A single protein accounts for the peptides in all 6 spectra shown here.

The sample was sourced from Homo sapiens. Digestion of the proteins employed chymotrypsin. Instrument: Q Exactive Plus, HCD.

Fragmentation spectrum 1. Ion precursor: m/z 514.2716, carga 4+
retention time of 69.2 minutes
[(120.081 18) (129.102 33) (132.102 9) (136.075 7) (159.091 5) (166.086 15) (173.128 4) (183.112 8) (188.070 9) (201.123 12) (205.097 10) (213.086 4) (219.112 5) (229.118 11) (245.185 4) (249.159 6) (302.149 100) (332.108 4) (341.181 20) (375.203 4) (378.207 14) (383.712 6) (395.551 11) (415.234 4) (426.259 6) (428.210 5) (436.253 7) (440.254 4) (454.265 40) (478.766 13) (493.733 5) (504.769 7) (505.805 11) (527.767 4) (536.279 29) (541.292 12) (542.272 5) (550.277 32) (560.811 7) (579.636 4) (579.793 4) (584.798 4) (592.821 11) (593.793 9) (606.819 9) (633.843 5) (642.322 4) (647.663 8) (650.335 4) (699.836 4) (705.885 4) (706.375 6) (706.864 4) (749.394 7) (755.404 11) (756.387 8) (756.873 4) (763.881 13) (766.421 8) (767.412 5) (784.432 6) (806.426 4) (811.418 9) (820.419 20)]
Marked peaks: 159.091: W immonium, 201.123: a2, 205.097: y1, 229.118: b2, 302.149: y2, 332.108: internal-DDT, 341.181: internal-PDK, 378.207: y6++, 415.234: y3, 428.210: internal-SPDK, 454.265: internal-PDKI, 550.277: b10++, 606.819: b11++, 647.663: y17+++, 650.335: b12++, 755.404: y6, 811.418: b15-H2O++, 820.419: b15++
Potential peptides:
1. LDDTAKGRQNISPDKIPW - 0.99

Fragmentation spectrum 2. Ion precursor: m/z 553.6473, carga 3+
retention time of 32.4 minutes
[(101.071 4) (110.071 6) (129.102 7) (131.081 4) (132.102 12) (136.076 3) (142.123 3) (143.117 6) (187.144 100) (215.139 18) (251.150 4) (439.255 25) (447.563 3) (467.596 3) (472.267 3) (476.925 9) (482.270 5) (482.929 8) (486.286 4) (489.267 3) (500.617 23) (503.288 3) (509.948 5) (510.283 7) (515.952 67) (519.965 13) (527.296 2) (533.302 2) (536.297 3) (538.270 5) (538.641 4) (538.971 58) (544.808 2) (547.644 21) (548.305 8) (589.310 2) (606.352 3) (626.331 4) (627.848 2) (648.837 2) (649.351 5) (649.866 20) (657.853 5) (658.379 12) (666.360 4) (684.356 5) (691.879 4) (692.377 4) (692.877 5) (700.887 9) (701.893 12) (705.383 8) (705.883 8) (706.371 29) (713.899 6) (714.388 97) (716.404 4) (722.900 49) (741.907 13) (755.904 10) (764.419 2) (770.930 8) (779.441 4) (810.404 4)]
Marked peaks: 132.102: y1, 187.144: a2, 215.139: b2, 439.255: y12+++, 472.267: b8++, 482.270: y13+++, 486.286: y9++, 503.288: y5, 519.965: y14+++, 547.644: precursor-H2O+++, 606.352: y11-NH3++, 649.351: b12-NH3++, 649.866: y12-NH3++, 658.379: y12++, 705.883: b13-H2O++, 706.371: b13-NH3++, 713.899: y13-H2O++, 714.388: y13-NH3++, 716.404: y7, 722.900: y13++, 755.904: b14-NH3++, 764.419: b14++, 770.930: y14-NH3++, 779.441: y14++
Potential peptides:
1. TIESTRVRGRTGNVL - 0.99

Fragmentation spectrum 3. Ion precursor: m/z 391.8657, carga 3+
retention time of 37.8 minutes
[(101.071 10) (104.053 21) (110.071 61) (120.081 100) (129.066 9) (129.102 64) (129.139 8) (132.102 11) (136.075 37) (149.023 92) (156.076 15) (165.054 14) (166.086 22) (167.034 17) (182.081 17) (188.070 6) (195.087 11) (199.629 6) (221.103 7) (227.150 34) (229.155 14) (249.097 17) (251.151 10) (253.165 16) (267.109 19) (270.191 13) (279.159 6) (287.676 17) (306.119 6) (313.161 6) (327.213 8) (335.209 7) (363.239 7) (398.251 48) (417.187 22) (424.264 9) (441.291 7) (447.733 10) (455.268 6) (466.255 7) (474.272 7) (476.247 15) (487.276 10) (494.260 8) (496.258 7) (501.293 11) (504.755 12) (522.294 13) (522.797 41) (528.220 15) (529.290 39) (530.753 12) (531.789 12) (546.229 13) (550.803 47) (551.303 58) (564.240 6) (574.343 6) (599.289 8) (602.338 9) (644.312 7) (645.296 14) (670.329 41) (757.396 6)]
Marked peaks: 101.071: Q immonium, 104.053: M immonium, 110.071: H immonium, 120.081: F immonium, 166.086: y1, 199.629: b3++, 253.165: b2-NH3, 270.191: b2, 398.251: b3, 417.187: y4, 447.733: b7++, 476.247: b8++, 501.293: a4, 504.755: b9++, 528.220: y5-H2O, 529.290: b4, 530.753: y9++, 546.229: y5, 645.296: y6, 757.396: b6
Potential peptides:
1. IRQMVEHGGF - 0.99

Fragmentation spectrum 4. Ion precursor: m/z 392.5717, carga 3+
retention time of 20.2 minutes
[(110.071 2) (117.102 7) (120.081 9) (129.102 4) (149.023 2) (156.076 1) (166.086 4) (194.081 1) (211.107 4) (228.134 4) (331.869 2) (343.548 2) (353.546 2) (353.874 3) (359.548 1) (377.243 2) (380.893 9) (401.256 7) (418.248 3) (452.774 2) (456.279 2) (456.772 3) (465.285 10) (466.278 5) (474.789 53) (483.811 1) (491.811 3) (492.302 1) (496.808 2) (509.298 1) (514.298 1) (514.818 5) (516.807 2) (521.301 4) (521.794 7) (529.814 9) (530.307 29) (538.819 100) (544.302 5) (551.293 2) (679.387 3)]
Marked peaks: 120.081: F immonium, 166.086: y1, 211.107: b2-NH3, 228.134: b2, 359.548: y9+++, 418.248: y7++, 466.278: y8-NH3++, 474.789: y8++, 496.808: b9-H2O++, 529.814: y9-H2O++, 530.307: y9-NH3++, 538.819: y9++, 551.293: y5, 679.387: y6
Potential peptides:
1. VQIRKARGTF - 0.99

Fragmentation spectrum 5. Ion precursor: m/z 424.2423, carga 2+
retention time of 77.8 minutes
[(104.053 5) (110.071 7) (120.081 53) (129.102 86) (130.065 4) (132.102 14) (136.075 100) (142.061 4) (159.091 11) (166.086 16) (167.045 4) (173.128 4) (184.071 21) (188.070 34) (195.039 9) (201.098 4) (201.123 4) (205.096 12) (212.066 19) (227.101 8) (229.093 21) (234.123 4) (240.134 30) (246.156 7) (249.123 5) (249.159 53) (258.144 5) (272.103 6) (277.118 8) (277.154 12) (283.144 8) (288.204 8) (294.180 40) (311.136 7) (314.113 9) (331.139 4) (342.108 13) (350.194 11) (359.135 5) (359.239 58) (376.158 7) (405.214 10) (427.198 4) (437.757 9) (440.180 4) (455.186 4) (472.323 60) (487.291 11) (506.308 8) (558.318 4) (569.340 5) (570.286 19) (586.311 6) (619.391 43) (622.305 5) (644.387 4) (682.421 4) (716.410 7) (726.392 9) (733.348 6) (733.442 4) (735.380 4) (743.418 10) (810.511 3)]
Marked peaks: 120.081: F immonium, 132.102: y1, 201.098: a2, 212.066: b2-NH3, 229.093: b2, 288.204: y2, 359.135: b3-NH3, 359.239: y3, 376.158: b3, 472.323: y4, 619.391: y5, 716.410: y6-NH3
Potential peptides:
1. NNFLARL - 0.99

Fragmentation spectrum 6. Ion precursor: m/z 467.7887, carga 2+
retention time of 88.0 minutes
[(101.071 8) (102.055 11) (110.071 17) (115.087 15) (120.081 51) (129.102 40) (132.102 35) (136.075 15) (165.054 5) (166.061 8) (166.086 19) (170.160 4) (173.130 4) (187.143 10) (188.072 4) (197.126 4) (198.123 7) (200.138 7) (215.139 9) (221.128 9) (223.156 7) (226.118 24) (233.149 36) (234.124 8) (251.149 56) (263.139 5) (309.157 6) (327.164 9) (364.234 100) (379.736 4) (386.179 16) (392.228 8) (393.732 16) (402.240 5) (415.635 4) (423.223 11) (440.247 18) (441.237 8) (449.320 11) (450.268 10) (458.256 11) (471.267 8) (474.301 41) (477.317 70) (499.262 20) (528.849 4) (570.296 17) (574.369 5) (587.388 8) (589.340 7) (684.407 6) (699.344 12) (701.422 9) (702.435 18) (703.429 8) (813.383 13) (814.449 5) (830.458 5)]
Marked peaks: 101.071: Q immonium, 110.071: H immonium, 132.102: y1, 198.123: internal-PQ-CO, 215.139: y2-H2O, 223.156: a2, 226.118: internal-PQ, 233.149: y2, 251.149: b2, 309.157: internal-PQT-H2O, 327.164: internal-PQT, 364.234: b3, 393.732: b7-NH3++, 402.240: b7++, 440.247: y4-H2O, 441.237: y4-NH3, 449.320: a4, 458.256: y4, 477.317: b4, 574.369: b5, 702.435: b6
Potential peptides:
1. LHLIPQTL - 0.99

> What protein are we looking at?
Cytoplasmic dynein 1 heavy chain 1 (DYNC1H1, Q14204).